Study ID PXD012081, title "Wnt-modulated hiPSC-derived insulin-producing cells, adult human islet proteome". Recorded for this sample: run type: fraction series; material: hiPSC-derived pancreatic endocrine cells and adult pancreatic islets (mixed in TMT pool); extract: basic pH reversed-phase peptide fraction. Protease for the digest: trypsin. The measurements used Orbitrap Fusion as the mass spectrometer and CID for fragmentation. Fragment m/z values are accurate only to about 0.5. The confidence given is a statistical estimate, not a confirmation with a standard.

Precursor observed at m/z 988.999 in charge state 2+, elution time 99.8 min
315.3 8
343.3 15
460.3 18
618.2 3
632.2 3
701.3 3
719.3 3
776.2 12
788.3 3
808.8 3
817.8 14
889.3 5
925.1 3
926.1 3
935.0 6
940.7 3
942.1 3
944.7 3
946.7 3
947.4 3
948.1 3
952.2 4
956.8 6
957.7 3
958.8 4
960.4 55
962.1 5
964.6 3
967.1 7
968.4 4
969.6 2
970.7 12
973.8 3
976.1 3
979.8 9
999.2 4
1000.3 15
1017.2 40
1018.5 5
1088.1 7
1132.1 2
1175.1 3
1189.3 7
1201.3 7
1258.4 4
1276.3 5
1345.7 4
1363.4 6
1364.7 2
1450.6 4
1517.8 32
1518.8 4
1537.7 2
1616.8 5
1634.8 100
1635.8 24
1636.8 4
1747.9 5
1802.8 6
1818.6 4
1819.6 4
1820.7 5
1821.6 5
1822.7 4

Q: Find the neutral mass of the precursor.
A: Subtract 1.00728 from the m/z and multiply the result by 2: 1975.983 Da.

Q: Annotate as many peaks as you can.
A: 460.3 y3+ +WVR, 632.2 y5+ +GD, 719.3 y6+ +S, 776.2 y7+ +G, 889.3 y8+ +L, 1017.2 y9+ +Q, 1189.3 y11+ +GD, 1363.4 y13+ +SS, 1450.6 y14+ +S, 1537.7 y15+ +S, 1634.8 y16+ +P, 817.8 y16++, 343.3 b1+ +(tmt)-L, 788.3 b6+, 960.4 b8+ +GD, 1345.7 b12+, 1517.8 b14+ +GD, 1802.8 b16+ +WV, 1000.3 y9-NH3+, 315.3 a1+, 979.8 precursor-H2O++, 1518.8 b14+ isotope, 1635.8 y16+ isotope

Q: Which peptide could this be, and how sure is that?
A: (tmt)-LPSSSSGDQLGSGDWVR
Confidence in the match: confident

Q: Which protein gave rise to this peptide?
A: Beta-sarcoglycan (SGCB, Q16585), residues 268 to 284.

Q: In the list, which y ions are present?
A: y3, y5, y6, y7, y8, y9, y11, y13, y14, y15 and y16.